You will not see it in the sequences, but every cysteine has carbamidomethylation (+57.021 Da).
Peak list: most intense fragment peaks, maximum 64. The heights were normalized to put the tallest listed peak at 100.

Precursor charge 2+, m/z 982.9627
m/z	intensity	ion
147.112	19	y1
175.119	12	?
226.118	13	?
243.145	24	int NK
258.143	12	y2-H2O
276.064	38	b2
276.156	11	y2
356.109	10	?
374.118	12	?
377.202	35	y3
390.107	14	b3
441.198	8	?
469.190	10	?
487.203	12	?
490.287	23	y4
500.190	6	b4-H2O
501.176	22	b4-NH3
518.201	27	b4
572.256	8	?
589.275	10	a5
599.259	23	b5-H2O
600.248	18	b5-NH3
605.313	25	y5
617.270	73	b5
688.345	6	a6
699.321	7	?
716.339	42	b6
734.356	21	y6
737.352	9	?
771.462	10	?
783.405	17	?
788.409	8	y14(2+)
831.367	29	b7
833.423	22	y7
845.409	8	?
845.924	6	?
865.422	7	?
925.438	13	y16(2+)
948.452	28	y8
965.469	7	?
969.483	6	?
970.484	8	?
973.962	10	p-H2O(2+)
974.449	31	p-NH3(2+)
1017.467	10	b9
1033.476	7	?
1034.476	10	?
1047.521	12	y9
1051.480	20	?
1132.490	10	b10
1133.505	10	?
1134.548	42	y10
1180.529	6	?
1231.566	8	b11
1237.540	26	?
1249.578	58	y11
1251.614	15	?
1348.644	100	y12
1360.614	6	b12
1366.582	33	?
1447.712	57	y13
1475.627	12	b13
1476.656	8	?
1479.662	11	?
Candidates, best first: {"DCNKVVDSVDVEDITEK": "99%"}
Molecular formula: C80H133N21O34S
Monoisotopic mass: 1963.9045 Da
Precursor error: +3.3 ppm
Backbone bonds with an ion: 16 of 16
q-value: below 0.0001
Protein: CDGSH iron-sulfur domain-containing protein 2 homologue (100117145, A0A7M7LLU7)
Position in protein: 76-92
Neutral mass: 1963.911 Da

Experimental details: The sample was obtained from Nasonia vitripennis. Digest: trypsin. Data were collected on Q Exactive HF.